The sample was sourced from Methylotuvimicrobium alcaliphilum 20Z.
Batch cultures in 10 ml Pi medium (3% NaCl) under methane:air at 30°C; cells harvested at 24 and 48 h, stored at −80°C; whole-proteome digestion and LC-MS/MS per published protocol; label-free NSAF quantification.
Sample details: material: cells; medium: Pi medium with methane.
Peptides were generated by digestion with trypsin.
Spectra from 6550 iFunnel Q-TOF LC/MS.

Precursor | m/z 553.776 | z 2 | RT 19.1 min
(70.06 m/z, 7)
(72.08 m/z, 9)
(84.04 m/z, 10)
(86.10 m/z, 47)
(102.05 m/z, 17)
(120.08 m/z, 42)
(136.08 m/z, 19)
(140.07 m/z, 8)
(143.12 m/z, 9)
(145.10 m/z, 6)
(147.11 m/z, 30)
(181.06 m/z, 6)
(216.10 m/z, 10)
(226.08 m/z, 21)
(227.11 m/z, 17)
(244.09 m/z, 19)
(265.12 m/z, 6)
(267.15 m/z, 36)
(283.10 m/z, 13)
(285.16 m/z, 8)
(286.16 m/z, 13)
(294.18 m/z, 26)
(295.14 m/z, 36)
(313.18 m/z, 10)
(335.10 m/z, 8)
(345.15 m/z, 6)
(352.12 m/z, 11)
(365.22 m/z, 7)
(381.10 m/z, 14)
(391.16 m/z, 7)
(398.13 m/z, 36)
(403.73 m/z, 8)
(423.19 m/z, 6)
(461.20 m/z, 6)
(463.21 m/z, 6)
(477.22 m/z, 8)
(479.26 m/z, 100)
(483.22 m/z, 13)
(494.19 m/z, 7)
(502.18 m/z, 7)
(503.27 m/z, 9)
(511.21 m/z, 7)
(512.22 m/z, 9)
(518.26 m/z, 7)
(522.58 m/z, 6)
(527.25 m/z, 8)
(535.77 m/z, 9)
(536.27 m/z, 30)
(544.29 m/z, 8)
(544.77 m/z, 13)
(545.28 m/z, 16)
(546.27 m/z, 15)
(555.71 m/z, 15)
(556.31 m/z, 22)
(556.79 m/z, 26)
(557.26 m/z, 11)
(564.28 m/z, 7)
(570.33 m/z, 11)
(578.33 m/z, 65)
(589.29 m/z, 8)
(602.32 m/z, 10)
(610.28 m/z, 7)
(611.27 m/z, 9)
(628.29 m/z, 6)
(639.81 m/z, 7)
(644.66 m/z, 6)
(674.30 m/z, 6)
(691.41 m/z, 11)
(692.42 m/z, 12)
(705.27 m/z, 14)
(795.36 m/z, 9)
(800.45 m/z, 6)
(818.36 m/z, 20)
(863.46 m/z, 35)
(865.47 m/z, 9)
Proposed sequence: ENGDLVNAFK - 0.99
Modifications: none; Formula: C48H75N13O17; Theoretical neutral mass: 1105.5404 Da; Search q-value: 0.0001; Protein's organism: Methylotuvimicrobium alcaliphilum; Measured neutral mass: 1105.537 Da; Stretches of unproven order: E1-N2
Peak assignments: immonium V 72.08, immonium E-H2O 84.04, immonium L/I 86.10, a1 102.05, immonium F 120.08, y1 147.11, a2 216.10, b2-H2O 226.08, b2 244.09, b3-H2O 283.10, internal-VNA 285.16, y2 294.18, y3 365.22, b4-H2O 398.13, y7++ 403.73, y4 479.26, b5-H2O 511.21, prec-H2O++ 544.77, y5 578.33, b6-H2O 610.28, b6-NH3 611.27, b6 628.29, y6 691.41, b8-H2O 795.36, y8 863.46